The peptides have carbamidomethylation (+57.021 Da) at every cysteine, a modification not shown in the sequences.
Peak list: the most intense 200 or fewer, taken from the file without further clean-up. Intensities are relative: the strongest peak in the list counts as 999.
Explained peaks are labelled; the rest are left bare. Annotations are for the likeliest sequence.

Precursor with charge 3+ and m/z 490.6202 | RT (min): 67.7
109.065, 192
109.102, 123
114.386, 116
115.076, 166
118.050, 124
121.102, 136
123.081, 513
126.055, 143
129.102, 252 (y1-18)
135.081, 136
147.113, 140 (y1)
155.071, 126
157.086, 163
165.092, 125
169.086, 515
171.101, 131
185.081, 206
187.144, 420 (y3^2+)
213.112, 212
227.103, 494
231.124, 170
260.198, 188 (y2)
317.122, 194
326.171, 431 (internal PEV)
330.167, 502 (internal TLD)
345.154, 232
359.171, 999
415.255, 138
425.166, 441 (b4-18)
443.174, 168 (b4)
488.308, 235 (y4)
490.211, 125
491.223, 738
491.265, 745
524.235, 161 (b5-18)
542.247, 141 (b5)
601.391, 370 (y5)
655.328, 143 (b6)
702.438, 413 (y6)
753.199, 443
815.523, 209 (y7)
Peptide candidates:
1. ESPEVLLTLDILK | high, 99%
Modified residues: none
Formula: C67H116N14O22
Monoisotopic mass: 1468.8389 Da
Precursor mass error: -0.1 ppm
Backbone bonds with an ion: 9 of 12
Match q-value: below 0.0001
Residues the ladder does not order: E1-E4

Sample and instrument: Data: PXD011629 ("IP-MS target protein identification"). Conditions of this sample: material: SDS-PAGE gel band of immunoprecipitate; treatment: immunoprecipitation with monoclonal antibody; extract: antibody pull-down, in-gel digest. The protein sample was treated with trypsin for digestion. Note that fragmentation was by HCD.